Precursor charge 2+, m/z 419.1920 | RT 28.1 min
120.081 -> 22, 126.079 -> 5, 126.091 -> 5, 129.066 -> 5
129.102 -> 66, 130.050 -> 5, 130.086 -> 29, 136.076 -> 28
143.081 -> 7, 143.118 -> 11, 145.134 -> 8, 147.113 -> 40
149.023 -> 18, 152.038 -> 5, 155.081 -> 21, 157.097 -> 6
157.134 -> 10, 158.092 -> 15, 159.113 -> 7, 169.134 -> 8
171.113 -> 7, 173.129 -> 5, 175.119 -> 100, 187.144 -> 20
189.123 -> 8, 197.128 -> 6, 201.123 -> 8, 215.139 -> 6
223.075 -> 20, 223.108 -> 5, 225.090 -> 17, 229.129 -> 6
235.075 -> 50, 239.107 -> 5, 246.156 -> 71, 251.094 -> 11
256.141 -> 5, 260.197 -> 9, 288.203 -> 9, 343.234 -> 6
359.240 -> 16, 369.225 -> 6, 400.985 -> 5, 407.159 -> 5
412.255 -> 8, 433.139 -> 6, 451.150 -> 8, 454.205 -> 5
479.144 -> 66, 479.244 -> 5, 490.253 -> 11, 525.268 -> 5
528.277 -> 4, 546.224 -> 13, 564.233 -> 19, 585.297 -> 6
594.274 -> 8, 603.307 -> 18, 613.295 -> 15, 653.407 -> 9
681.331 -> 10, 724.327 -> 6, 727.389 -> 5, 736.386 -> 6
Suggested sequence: DM(ox)ESALR - moderate
Measured neutral mass: 836.369 Da
Interpreted peaks: y(1) (175.119); y(2) (288.203); y(3) (359.240); b(4) (479.144); y(1)-NH3 (158.092); a(2) (235.075); a(4) (451.150)

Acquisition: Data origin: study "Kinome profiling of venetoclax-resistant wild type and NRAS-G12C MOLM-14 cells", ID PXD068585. Organism: Homo sapiens. The study asks how acute myeloid leukemia cells become resistant to venetoclax and gilteritinib, with RAS pathway stimulation as the suspected cause. Kinome profiling by multiplexed kinase inhibitor bead enrichment compared MOLM-14 cells with wild type or G12C-mutant NRAS, either treatment-naive or venetoclax resistant. Sample conditions: strain: MOLM-14; material: cells; genotype: NRAS G12C; extract: multiplexed kinase inhibitor bead enrichment. Proteolytic enzyme: trypsin. Recorded with HCD fragmentation (instrument: Q Exactive HF).